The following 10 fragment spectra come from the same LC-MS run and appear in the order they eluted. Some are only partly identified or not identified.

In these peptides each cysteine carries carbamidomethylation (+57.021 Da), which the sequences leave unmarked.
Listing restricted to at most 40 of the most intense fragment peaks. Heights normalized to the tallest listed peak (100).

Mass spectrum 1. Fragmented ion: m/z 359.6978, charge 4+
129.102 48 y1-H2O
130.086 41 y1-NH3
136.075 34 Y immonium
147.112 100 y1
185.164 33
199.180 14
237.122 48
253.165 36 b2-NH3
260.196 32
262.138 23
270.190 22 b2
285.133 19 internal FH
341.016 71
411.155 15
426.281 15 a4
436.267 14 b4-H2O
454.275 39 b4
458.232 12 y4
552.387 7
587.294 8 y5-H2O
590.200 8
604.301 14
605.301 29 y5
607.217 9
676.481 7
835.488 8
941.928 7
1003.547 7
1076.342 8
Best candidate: IRPSITYFHSSK (fairly high)
Formula: C66H102N18O18 | Intensity explained: 57% | Cleavages seen: 5 of 11

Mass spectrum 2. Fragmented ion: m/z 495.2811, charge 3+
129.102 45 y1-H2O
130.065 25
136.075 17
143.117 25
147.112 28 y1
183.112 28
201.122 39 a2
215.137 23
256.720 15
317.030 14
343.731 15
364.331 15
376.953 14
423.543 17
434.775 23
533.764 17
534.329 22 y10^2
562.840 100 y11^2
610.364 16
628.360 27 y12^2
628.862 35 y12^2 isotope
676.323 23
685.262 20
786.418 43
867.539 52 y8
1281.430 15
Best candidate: EVMGSLPVRPATVK (fairly high)
Formula: C65H114N18O19S | Intensity explained: 49% | Cleavages seen: 5 of 13

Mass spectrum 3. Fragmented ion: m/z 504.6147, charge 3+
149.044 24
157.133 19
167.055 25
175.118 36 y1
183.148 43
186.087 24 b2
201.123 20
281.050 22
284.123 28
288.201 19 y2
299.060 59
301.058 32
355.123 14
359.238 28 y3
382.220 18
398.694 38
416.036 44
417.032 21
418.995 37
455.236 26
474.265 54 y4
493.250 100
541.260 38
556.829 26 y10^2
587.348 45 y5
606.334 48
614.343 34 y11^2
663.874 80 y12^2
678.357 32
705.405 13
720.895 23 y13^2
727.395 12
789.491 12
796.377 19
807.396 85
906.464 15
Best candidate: ANVDRINAAIDAIR (high)
Formula: C63H110N22O21 | Intensity explained: 31% | Cleavages seen: 9 of 13

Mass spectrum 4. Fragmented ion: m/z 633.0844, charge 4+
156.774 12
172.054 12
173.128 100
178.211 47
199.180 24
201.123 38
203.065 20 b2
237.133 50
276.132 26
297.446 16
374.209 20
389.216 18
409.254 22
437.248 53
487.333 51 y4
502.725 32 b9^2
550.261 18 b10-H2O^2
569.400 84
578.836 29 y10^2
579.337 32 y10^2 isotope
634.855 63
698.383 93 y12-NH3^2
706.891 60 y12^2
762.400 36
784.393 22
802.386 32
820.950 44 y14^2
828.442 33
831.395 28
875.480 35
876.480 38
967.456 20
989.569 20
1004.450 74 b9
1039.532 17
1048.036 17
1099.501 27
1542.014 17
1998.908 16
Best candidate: SDLKTESQDLQQEENALIALRK (fairly high)
Formula: C106H181N31O40 | Intensity explained: 32% | Cleavages seen: 6 of 21

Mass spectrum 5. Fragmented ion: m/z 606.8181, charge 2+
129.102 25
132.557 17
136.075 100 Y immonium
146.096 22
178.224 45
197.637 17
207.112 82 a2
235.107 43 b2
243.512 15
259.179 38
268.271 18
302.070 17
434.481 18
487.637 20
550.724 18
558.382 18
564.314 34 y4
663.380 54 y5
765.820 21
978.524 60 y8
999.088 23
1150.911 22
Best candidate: YASDLVEFIR (fairly high)
Formula: C56H85N13O17 | Intensity explained: 51% | Cleavages seen: 3 of 9

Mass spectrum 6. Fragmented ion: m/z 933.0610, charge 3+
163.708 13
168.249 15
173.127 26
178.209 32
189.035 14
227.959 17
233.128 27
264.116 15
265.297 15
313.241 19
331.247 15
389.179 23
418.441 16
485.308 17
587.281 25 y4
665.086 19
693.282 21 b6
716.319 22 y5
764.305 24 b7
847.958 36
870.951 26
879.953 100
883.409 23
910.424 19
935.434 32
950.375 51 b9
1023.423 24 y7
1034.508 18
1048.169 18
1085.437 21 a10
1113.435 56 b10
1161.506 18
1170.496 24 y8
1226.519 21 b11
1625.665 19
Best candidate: RFDCGGAEGYIDATNFCFENYYK (fairly high)
Formula: C124H169N31O40S2 | Intensity explained: 33% | Cleavages seen: 9 of 22

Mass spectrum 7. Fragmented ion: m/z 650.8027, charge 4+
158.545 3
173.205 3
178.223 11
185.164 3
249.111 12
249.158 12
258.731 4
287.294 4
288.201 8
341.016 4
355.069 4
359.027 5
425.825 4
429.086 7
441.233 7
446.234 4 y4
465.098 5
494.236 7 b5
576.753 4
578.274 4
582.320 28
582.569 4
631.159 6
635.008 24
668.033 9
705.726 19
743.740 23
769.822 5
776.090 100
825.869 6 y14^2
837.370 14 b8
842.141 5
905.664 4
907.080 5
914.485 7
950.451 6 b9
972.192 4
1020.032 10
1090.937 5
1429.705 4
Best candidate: HGIDAVEDLIDSCHALMNYGVDR (low)

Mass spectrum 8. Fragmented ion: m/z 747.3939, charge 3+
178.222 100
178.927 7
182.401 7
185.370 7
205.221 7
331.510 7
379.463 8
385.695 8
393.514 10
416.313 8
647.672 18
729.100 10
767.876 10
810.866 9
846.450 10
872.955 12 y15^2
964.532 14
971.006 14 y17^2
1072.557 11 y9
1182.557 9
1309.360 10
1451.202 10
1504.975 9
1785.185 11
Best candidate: LGEPVTLEELSSLIDEDRPK (low)

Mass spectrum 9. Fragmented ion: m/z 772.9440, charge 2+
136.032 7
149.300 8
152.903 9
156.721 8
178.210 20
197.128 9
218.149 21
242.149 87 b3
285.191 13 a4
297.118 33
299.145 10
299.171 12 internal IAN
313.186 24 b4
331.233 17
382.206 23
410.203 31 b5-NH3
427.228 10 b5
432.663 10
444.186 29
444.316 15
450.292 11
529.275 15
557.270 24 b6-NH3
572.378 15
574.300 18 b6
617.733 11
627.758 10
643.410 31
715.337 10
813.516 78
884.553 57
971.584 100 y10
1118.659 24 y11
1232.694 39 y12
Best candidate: GAIANFTAGLAQLLGK (fairly high)
Formula: C70H117N19O20 | Intensity explained: 46% | Cleavages seen: 4 of 15

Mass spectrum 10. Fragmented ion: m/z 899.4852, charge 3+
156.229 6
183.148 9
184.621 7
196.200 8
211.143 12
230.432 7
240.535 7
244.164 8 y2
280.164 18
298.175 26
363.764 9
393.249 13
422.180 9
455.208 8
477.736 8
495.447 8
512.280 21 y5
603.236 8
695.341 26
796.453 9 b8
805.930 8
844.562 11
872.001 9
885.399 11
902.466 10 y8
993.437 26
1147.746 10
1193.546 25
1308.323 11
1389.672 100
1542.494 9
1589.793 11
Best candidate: VGEGVQLLPM[Oxidation]TAGEIVLAYNLPGNPK (low)

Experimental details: The enzyme used for digestion was trypsin. Spectra from Orbitrap Fusion Lumos, fragmentation method HCD.